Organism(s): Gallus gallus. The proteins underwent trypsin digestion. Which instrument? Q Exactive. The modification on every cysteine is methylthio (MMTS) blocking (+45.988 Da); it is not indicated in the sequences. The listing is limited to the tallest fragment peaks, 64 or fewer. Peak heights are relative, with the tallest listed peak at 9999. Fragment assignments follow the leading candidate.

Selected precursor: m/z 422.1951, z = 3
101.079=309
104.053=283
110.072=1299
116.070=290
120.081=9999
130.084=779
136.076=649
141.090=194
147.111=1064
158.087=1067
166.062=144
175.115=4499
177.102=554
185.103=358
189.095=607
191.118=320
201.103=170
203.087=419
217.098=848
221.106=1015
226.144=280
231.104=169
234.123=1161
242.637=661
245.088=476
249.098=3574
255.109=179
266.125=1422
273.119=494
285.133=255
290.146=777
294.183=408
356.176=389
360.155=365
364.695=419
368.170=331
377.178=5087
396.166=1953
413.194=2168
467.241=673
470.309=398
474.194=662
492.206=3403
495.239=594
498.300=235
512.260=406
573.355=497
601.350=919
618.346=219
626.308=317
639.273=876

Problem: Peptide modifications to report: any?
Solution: None to report.

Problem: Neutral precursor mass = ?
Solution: The neutral mass is 1263.563 Da, from (m/z − 1.00728) × 3.

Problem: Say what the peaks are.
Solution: 110.072 -> H immonium | 120.081 -> F immonium | 189.095 -> y3^2 | 249.098 -> b2-NH3 | 266.125 -> b2 | 273.119 -> y2-NH3 | 285.133 -> int HF | 290.146 -> y2 | 360.155 -> y3-NH3 | 377.178 -> y3 | 396.166 -> b3-NH3 | 413.194 -> b3 | 474.194 -> y4-H2O | 492.206 -> y4 | 495.239 -> b4-NH3 | 512.260 -> b4 | 626.308 -> b5 | 639.273 -> y5

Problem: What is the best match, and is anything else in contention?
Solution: QHFVNFDSDR
ID confidence: 99%

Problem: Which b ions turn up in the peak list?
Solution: b2, b3, b4 and b5.

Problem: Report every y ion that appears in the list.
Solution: y2, y3, y4 and y5.